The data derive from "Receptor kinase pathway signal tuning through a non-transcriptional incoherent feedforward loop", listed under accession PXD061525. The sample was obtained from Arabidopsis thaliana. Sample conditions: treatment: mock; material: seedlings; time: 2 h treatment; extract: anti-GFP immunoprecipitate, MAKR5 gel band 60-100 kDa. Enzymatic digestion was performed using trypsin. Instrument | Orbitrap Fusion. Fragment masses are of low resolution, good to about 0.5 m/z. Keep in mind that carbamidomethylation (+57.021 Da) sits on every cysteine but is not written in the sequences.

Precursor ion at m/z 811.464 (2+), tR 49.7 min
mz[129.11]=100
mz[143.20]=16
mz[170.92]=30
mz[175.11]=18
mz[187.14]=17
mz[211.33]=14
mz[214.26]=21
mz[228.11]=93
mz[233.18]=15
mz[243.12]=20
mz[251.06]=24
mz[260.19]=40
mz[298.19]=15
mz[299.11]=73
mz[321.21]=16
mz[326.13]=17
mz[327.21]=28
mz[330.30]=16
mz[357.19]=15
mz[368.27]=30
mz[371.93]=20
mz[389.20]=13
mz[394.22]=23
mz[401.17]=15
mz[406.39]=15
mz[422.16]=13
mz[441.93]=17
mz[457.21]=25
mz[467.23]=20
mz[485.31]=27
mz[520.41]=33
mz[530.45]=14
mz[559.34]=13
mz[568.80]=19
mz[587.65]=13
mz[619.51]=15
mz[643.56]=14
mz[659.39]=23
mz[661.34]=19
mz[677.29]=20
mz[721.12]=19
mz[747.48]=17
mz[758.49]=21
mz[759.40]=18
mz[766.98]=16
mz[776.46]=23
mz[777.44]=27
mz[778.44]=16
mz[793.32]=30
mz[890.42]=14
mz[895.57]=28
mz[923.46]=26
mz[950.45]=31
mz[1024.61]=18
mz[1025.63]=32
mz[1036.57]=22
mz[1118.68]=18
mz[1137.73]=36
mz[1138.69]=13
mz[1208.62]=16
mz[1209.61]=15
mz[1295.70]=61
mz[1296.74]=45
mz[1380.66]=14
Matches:
1) IGGVSAIEEFVFLKL: 99%
Theoretical neutral mass: 1620.9127 Da; Cleavages seen: 10 of 14; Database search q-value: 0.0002; Protein's organism: Arabidopsis thaliana; Observed mass: 1620.913 Da
Fragment assignments: 228.11: b3; 1295.70: y11; 1296.74: y11 M+1; 260.19: y2; 1137.73: y9; 520.41: y4; 170.92: b2; 895.57: y7; 327.21: b4; 485.31: b6; 457.21: a6; 467.23: b6-H2O; 1024.61: y8; 1208.62: y10; 143.20: a2; 1209.61: y10 M+1; 619.51: y5; 1138.69: y9 M+1